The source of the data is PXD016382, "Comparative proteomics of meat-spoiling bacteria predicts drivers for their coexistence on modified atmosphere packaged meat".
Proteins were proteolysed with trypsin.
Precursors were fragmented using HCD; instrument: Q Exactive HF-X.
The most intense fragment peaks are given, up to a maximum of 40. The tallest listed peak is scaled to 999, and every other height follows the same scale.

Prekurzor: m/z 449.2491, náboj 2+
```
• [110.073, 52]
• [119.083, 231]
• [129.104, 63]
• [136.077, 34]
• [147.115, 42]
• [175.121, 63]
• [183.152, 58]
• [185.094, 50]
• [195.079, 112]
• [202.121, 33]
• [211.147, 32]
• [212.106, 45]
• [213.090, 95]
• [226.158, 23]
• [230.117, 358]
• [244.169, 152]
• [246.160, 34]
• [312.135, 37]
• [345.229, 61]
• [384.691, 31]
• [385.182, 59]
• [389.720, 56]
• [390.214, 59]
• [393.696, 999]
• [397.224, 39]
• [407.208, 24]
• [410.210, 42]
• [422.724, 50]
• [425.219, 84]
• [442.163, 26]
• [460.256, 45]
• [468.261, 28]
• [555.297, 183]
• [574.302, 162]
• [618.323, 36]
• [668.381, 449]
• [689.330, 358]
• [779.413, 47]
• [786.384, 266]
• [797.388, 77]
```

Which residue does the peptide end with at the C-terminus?
It is lysine (K).

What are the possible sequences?
TQLSSHPK
ID confidence: 0.99

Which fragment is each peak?
668.38,y6
230.12,b2
555.30,y5
244.17,y2
213.09,b2-NH3
425.22,internal LSSH
129.10,y1-H2O
390.21,y7-NH3++
389.72,y7-H2O++
110.07,imm H
779.41,y7-NH3
212.11,b2-H2O
147.12,y1
312.14,internal SSH
202.12,a2
468.26,y4
226.16,y2-H2O

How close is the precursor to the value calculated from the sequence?
Error in ppm: +13.4 (calculated m/z 449.2431).

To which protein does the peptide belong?
Probable DNA-directed RNA polymerase subunit delta (rpoE, A0AB35G128, Leuconostoc gelidum), residues 4 to 11; the same sequence is also encoded elsewhere (other genes: 1).